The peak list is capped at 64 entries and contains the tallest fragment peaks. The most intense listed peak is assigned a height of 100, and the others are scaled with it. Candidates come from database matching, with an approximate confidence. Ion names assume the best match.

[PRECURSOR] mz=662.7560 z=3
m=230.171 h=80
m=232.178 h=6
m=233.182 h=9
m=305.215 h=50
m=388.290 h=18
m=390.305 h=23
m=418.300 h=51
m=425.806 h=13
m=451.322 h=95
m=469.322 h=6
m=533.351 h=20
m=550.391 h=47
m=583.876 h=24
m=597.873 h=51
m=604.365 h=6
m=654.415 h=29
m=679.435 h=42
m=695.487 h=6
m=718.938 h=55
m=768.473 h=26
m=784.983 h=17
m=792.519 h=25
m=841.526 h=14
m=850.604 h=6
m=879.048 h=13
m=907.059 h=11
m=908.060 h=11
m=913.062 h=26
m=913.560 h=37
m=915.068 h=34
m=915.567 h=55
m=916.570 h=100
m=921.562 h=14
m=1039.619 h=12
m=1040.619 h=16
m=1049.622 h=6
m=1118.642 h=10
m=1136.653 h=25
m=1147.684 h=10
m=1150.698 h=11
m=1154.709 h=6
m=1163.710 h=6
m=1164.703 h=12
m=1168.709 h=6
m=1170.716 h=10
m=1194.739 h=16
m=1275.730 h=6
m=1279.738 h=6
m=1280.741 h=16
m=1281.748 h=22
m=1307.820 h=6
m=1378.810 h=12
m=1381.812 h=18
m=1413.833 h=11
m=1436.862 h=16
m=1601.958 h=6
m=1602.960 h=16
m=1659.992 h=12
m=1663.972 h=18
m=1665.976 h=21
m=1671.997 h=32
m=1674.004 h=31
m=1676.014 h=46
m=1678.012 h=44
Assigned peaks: 451.322 = y1; 550.391 = y2; 679.435 = y3; 792.519 = y4; 921.562 = y5; 1049.622 = y6; 1136.653 = y7; 784.983 = y8++; 418.300 = b1; 850.604 = b2; 425.806 = b2++; 469.322 = b3++; 533.351 = b4++; 1194.739 = b5; 597.873 = b5++; 1307.820 = b6; 654.415 = b6++; 1436.862 = b7; 718.938 = b7++; 768.473 = b8++; 1118.642 = y7-H2O; 390.305 = a1; 305.215 = whole tag
Candidates:
1. (tmtpro)-IK(tmtpro)SQELEVK(tmtpro), probability 99%
Elemental formula: C71[13C]21H159N15[15N]6O25
Theoretical neutral mass: 1985.2343 Da
Explained intensity: 43%
Protein: Cytoplasmic dynein 1 heavy chain 1 (Dync1h1, Q9JHU4)

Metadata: Organism: Mus musculus. Conditions of this sample: run type: fraction series; material: white adipose tissue; fraction: basic pH reverse phase fraction 34. Enzyme: trypsin. Tandem mass spectra were obtained on Q Exactive HF by means of HCD fragmentation.